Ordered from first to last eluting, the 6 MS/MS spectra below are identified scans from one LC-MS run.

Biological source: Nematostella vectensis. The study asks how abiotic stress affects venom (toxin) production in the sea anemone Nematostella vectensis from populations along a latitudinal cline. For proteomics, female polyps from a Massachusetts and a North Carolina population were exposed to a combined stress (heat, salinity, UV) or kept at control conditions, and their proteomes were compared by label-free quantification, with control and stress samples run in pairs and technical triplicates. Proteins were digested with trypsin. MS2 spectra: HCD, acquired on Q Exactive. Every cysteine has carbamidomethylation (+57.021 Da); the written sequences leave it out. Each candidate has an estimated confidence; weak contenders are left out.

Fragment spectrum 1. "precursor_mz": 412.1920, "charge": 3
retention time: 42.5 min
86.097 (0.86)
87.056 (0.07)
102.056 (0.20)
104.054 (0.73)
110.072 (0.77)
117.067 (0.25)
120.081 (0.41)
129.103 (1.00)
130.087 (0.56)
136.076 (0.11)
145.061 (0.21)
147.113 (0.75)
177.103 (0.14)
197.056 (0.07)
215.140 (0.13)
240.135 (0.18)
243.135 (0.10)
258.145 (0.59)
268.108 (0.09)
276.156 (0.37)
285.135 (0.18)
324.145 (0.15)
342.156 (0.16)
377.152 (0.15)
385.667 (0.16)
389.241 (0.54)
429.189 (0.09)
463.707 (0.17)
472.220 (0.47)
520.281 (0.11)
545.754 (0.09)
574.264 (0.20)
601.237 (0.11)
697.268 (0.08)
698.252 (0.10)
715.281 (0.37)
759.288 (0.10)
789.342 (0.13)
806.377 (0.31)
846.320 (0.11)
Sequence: SGFHGDNMLEK (almost certain, 99%)
Chemical formula: C52H79N15O18S
Cleavage: one end was not made by the enzyme
Marked peaks: imm. L/I (86.097), imm. N (87.056), imm. E (102.056), imm. M (104.054), imm. H (110.072), a_2 (117.067), imm. F (120.081), y_1-H2O (129.103), y_1-NH3 (130.087), b_2 (145.061), y_1 (147.113), LE-CO internal (215.140), LE internal (243.135), y_2-H2O (258.145), y_2 (276.156), FH internal (285.135), GFH internal (342.156), y_3 (389.241), b_4 (429.189), y_8-NH3^2 (463.707), y_8^2 (472.220), y_4 (520.281), y_9^2 (545.754), y_10^2 (574.264), b_6 (601.237), b_7-H2O (697.268), b_7-NH3 (698.252), b_7 (715.281), y_7-NH3 (789.342), y_7 (806.377), b_8 (846.320)

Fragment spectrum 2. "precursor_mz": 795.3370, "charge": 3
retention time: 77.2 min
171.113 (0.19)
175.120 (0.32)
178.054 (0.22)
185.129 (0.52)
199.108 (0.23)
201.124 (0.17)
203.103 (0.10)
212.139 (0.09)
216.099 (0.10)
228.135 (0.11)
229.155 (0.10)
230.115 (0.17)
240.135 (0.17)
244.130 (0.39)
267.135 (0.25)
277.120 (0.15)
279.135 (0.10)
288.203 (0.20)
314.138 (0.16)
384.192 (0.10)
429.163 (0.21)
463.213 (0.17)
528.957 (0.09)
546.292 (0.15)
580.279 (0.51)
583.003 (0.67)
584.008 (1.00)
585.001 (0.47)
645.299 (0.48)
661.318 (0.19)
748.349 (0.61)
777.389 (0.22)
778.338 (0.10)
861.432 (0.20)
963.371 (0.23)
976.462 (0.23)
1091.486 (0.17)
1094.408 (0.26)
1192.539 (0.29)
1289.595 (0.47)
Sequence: MNKTEDDEMPTDDLSDEEIR selected as M+1 (highly likely, 85%) or something unlisted (less likely, 15%)
Chemical formula: C94H151N25O43S2
Marked peaks: y_1 (175.120), y_2 (288.203), PTD internal (314.138), PTDD internal (429.163), y_4 (546.292), y_11^2 (645.299), y_5 (661.318), y_6 (748.349), y_7 (861.432), b_8 (963.371), y_8 (976.462), y_9 (1091.486), b_9 (1094.408), y_10 (1192.539), y_11 (1289.595)

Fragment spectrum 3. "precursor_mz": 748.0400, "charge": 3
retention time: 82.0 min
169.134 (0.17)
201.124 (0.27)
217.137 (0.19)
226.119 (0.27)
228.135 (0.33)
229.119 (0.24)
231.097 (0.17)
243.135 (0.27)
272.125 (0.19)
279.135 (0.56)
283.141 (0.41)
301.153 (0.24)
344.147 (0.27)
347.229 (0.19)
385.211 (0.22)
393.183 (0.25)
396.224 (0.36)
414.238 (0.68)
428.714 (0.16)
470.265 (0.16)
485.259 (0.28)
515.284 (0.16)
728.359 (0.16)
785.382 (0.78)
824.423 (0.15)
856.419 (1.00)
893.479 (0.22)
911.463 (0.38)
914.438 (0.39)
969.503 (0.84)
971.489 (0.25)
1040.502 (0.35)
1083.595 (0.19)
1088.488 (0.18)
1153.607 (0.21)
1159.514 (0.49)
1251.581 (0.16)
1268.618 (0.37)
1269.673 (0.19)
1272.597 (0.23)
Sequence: GDKITEEEADAILAGHEDTVK selected as M+1 (almost certain, 99%)
Chemical formula: C94H153N25O38
Marked peaks: TV internal (201.124), TE internal (231.097), b_3-H2O (283.141), b_3 (301.153), y_3 (347.229), b_4-H2O (396.224), b_4 (414.238), y_8^2 (428.714), y_9^2 (485.259), b_5 (515.284), y_6 (728.359), y_7 (785.382), y_8 (856.419), y_17^2 (914.438), y_9 (969.503), b_10 (1088.488), b_11 (1159.514), b_12 (1272.597)

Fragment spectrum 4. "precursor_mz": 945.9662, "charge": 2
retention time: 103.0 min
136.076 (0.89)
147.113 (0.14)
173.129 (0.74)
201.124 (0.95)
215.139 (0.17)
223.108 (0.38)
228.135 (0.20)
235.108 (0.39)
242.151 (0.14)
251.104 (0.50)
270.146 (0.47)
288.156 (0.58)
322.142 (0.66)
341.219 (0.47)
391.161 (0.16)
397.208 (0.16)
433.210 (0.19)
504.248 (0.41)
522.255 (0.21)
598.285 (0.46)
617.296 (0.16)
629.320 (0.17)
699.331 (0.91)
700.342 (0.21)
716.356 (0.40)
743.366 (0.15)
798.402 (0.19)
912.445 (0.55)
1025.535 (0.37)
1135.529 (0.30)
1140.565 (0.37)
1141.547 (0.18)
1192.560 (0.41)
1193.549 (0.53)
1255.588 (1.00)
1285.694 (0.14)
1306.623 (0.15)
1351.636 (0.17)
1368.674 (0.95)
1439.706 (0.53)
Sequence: SLSYALDDLNVTSNSYK selected as M+1 (almost certain, 99%)
Chemical formula: C82H128N20O31
Marked peaks: imm. Y (136.076), y_1 (147.113), a_2 (173.129), b_2 (201.124), SY-CO internal (223.108), LN internal (228.135), YA internal (235.108), SY internal (251.104), b_3-H2O (270.146), b_3 (288.156), SYA internal (322.142), y_3 (397.208), b_4-H2O (433.210), b_5-H2O (504.248), b_5 (522.255), y_5 (598.285), y_6 (699.331), y_7 (798.402), y_8 (912.445), y_9 (1025.535), y_10 (1140.565), y_11 (1255.588), y_12-NH3 (1351.636), y_12 (1368.674), y_13 (1439.706)

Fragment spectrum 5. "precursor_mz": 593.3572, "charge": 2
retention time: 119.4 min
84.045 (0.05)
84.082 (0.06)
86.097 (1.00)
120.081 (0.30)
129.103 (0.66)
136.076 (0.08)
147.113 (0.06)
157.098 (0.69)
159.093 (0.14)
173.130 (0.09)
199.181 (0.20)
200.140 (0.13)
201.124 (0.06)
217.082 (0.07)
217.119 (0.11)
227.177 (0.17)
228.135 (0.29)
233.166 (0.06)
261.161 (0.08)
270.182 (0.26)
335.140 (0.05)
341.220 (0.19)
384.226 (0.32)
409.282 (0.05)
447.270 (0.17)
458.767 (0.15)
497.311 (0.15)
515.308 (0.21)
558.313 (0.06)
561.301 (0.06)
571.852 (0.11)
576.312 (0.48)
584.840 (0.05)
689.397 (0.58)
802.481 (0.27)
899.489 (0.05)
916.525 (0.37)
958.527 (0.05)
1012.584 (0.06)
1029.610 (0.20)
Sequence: [Carbamyl]-ILNLIESGRK (highly likely, 90%)
Chemical formula: C51H92N16O16
Marked peaks: imm. E-H2O (84.045), imm. K-NH3 (84.082), imm. L/I (86.097), a_1 (129.103), y_1 (147.113), b_1 (157.098), LI-CO internal (199.181), LN-CO internal (200.140), ES internal (217.082), LI internal (227.177), LN internal (228.135), b_2 (270.182), LNL internal (341.220), b_3 (384.226), y_4 (447.270), y_8^2 (458.767), b_4 (497.311), y_9^2 (515.308), y_5 (576.312), precursor-NH3^2 (584.840), y_6 (689.397), y_7 (802.481), y_8 (916.525), y_9-NH3 (1012.584), y_9 (1029.610)

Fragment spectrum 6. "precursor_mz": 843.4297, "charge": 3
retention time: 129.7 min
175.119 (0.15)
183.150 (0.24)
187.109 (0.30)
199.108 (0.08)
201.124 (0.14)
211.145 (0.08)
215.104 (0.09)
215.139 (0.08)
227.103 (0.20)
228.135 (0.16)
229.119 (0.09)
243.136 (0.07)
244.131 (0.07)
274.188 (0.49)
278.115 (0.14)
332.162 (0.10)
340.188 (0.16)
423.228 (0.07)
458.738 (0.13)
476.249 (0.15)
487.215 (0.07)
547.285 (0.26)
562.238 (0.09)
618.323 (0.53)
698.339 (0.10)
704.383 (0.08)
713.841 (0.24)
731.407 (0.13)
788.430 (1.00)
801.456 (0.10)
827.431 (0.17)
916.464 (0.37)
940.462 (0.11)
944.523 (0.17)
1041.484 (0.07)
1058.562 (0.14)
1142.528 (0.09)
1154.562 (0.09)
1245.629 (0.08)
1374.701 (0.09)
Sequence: DVPELTEQEISDLNGVGIAASDVR selected as M+1 (almost certain, 98%)
Chemical formula: C106H175N29O42
Marked peaks: y_1 (175.119), a_2 (187.109), PE-CO internal (199.108), IS internal (201.124), b_2 (215.104), LT internal (215.139), PE internal (227.103), LN internal (228.135), DL internal (229.119), EL internal (243.136), y_2 (274.188), PEL internal (340.188), y_4 (476.249), y_5 (547.285), y_6 (618.323), PELTEQ internal (698.339), y_7 (731.407), y_8 (788.430), y_10 (944.523), b_9 (1041.484), y_11 (1058.562), b_10 (1154.562)